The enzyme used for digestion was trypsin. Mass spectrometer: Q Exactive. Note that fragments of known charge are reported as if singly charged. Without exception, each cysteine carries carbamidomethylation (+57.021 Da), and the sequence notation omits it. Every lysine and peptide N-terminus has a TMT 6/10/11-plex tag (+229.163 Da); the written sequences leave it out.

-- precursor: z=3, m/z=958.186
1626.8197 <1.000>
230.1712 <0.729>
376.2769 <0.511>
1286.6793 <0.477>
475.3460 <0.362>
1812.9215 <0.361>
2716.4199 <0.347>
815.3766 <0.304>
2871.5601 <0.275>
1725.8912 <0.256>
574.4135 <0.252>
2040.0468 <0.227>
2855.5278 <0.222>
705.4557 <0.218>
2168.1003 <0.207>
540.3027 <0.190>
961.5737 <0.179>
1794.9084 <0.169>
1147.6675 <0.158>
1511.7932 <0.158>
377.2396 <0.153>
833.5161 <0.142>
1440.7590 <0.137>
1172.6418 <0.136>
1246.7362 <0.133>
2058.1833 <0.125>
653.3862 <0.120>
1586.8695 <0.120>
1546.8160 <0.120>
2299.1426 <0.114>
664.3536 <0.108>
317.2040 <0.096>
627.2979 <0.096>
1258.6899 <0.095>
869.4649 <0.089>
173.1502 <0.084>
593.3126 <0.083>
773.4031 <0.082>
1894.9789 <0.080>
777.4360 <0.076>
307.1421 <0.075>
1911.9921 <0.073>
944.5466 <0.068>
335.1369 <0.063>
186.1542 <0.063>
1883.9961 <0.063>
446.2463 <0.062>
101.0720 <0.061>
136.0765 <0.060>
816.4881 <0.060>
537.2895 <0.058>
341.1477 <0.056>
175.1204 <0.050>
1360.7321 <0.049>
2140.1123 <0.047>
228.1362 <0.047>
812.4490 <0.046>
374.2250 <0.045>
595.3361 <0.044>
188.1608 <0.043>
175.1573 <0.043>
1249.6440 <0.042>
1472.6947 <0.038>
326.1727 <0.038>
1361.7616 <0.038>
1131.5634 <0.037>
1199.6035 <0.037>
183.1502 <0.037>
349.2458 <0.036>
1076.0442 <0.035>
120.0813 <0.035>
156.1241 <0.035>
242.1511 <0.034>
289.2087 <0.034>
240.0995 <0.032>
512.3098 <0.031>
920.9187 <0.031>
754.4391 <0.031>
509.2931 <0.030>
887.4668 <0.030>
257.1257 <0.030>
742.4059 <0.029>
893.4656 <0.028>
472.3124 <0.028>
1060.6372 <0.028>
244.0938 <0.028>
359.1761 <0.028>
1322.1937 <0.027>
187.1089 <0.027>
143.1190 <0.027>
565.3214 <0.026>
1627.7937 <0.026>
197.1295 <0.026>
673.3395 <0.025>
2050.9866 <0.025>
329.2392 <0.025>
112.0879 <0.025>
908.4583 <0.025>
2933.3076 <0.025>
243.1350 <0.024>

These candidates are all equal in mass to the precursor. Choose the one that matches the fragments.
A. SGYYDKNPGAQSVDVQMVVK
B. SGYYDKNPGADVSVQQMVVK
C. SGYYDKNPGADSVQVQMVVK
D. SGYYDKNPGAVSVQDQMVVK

SGYYDKNPGADVSVQQMVVK, choice B. The number of matched b and y ions is 20 for A, 28 for B, 24 for C and 20 for D.

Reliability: confident, 99%
Annotated peaks: 1626.82 b11, 230.17 tag ion, 376.28 y1, 1286.68 b7, 475.35 y2, 1812.92 b13, 815.38 b5, 1725.89 b12, 574.41 y3, 2040.05 b15, 705.46 y4, 2168.10 b16, 961.57 y6, 1794.91 b13-H2O, 1147.67 y8, 1511.79 b10, 833.52 y5, 1440.76 b9, 1172.64 b6, 1246.74 y9, 2058.18 y15, 1586.87 y13, 2299.14 b17, 317.20 b1, 1258.69 a7, 1894.98 b14-NH3, 1911.99 b14, 944.55 y6-NH3, 1884.00 a14, 101.07 Q immonium, 136.08 Y immonium, 816.49 y5-NH3, 537.29 b3, 341.15 internal PGAD, 2140.11 a16, 228.14 internal VQ, 374.23 b2, 1361.76 y10, 1199.60 b18++, 1076.04 b16-NH3++, 289.21 a1, 509.29 a3, 257.13 internal QQ, 472.31 internal KN, 1060.64 y7, 244.09 internal GAD, 359.18 internal QMV, 187.11 internal VS